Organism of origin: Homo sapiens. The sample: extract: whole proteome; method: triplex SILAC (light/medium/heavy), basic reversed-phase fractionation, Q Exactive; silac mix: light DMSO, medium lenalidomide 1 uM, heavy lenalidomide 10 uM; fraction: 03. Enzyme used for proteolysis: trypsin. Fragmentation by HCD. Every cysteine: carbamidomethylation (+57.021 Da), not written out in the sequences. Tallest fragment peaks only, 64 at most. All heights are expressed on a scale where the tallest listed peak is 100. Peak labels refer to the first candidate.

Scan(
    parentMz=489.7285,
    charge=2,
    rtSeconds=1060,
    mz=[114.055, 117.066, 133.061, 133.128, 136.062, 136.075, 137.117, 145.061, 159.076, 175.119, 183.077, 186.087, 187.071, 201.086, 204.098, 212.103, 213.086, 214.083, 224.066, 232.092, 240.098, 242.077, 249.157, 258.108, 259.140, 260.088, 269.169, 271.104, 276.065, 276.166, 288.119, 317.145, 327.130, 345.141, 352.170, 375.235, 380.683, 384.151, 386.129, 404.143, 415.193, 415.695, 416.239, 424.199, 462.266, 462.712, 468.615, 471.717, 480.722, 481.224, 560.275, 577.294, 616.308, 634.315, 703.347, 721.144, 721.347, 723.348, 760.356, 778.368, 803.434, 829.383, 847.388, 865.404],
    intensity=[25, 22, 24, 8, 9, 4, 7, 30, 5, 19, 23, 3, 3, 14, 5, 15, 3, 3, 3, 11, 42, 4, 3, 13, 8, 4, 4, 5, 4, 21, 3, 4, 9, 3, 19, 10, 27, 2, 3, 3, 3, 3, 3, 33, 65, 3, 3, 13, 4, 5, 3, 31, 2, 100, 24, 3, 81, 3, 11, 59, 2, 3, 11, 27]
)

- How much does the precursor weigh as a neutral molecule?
  It is 977.442 Da, since (m/z − 1.00728) × 2 gives that value.

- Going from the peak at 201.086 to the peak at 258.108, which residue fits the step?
  The peaks are 57.022 apart, matching glycine (G) with residue mass 57.021.

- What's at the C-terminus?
  Arginine (R)

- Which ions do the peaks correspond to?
  175.119 [y1 +R] | 276.166 [y2 +T] | 375.235 [y3 +V] | 462.266 [y4 +S] | 577.294 [y5 +D] | 634.315 [y6 +G] | 721.347 [y7 +S] | 778.368 [y8 +G] | 865.404 [y9 +S] | 114.055 [b1 +[Acetyl]-A] | 201.086 [b2 +S] | 258.108 [b3 +G] | 345.141 [b4 +S] | 259.140 [y2-NH3] | 616.308 [y6-H2O] | 352.170 [y7-H2O++] | 760.356 [y8-H2O] | 380.683 [y8-H2O++] | 847.388 [y9-H2O] | 424.199 [y9-H2O++] | 183.077 [b2-H2O] | 240.098 [b3-H2O] | 327.130 [b4-H2O] | 384.151 [b5-H2O] | 317.145 [a4] | 480.722 [prec-H2O++] | 117.066 [internal SG-CO] | 145.061 [internal SG] | 214.083 [internal SGS-H2O] | 232.092 [internal SGS] | 242.077 [internal SGD-H2O] | 260.088 [internal SGD] | 481.224 [prec-H2O++ 13C]

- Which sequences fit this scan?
  [Acetyl]-ASGSGDSVTR (prob. 99%)